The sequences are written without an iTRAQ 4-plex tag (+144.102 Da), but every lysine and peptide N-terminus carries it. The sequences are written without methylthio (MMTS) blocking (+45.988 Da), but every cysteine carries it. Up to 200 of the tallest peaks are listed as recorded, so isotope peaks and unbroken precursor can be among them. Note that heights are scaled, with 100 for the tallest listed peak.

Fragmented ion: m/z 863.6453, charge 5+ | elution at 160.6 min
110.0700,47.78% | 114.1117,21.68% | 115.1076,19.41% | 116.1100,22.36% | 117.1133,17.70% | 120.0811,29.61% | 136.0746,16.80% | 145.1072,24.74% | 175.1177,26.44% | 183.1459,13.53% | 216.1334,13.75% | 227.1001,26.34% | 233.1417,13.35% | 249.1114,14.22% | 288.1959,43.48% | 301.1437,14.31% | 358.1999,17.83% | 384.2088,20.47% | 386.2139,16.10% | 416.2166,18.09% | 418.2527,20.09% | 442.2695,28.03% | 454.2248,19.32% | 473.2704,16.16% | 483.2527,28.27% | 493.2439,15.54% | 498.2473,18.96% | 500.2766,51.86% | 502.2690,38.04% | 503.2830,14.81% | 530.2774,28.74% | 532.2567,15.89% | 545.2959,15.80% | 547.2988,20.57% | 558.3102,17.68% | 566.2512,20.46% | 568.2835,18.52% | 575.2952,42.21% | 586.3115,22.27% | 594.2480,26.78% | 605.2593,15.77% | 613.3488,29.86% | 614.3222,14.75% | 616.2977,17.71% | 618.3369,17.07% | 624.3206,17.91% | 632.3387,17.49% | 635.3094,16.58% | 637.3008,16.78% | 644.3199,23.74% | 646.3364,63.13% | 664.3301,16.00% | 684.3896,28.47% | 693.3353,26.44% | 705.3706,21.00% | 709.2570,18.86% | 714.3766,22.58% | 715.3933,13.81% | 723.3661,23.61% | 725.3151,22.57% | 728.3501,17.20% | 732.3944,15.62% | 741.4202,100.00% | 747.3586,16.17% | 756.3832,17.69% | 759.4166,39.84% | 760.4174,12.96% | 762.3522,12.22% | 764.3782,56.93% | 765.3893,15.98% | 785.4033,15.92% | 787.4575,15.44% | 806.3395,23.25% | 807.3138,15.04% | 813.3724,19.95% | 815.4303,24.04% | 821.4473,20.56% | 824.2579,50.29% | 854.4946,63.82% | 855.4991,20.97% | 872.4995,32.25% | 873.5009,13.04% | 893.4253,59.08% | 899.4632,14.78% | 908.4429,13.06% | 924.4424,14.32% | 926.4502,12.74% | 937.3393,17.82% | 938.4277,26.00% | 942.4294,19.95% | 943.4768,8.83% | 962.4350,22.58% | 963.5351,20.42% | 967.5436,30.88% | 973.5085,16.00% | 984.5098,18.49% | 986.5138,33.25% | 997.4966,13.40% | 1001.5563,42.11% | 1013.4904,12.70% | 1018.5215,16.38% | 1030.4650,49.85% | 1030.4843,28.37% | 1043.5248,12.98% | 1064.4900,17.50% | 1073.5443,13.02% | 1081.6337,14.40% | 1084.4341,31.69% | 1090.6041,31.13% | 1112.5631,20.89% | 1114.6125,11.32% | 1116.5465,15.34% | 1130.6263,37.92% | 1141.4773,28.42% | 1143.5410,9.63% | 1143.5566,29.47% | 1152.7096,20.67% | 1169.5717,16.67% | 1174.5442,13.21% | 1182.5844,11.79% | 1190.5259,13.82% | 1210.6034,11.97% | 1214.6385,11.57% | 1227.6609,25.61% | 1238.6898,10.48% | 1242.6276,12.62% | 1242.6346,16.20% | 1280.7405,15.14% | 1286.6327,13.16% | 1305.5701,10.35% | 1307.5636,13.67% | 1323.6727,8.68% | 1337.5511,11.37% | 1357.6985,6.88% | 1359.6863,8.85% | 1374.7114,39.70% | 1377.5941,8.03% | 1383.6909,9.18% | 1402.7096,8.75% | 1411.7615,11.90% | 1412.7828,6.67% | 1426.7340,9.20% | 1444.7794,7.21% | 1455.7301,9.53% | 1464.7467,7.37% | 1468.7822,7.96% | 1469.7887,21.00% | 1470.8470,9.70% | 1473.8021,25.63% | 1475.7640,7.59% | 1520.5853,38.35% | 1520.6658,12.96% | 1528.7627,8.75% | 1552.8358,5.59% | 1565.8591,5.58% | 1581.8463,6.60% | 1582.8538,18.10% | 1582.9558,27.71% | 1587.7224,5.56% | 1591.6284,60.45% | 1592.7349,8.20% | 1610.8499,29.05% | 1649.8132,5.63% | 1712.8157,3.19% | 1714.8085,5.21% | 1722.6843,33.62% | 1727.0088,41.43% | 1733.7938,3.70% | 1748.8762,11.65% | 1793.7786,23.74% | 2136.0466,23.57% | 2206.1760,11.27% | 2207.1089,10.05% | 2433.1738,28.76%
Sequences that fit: {"AAGWYAEHLVGLDLQLPEAPAGYHHVFHQFTIQLNAR": "90%"}
PTMs: only the fixed ones
Elemental formula: C198[13C]3H293N54[15N]O52
Precursor error: -3.3 ppm
Cleavages seen: 17 of 36
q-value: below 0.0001
Protein match: UDP-N-acetyl-3-dehydro-alpha-D-glucosamine 3-aminotranferase (gnnB, B7JA35)
Location: 260-296
Stretches of unproven order: A1-W4, G11-L16, P17-E18, P20-A21, G22-H24, Q29-A36
Assignments: H immonium at 110.0700, tag reporter at 114.1117, tag reporter at 115.1076, tag reporter at 116.1100, tag reporter at 117.1133, F immonium at 120.0811, Y immonium at 136.0746, tag ion at 145.1072, y1 at 175.1177, y8-NH3++ at 473.2704, b4 at 530.2774, y10++ at 614.3222, b5 at 693.3353, b6 at 764.3782, b7 at 893.4253, y16++ at 984.5098, b8 at 1030.4843, y9 at 1090.6041, b9 at 1143.5566, y10-NH3 at 1210.6034, a10 at 1214.6385, y10 at 1227.6609, b10 at 1242.6346, y11-NH3 at 1357.6985, y11 at 1374.7114, y12 at 1473.8021, y13 at 1610.8499, y18 at 2136.0466, y19 at 2207.1089, y21 at 2433.1738
Apparently also in the isolation window: LGMEAIIIPQLDIR/2 at m/z 863.50, with b4 at 575.2952, b5 at 646.3364, y6 at 741.4202, b6 at 759.4166, b7 at 872.4995

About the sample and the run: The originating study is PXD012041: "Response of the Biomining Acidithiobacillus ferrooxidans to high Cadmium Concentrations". The sample was taken from Acidithiobacillus ferrooxidans ATCC 53993. The sample: strain: ATCC 53993; material: cells; itraq mix: control (114), adapted to 100 mM CdSO4 (115), 60 min shock in 75 mM CdSO4 (116). Protein cleavage by trypsin. Instrument: TripleTOF 5600.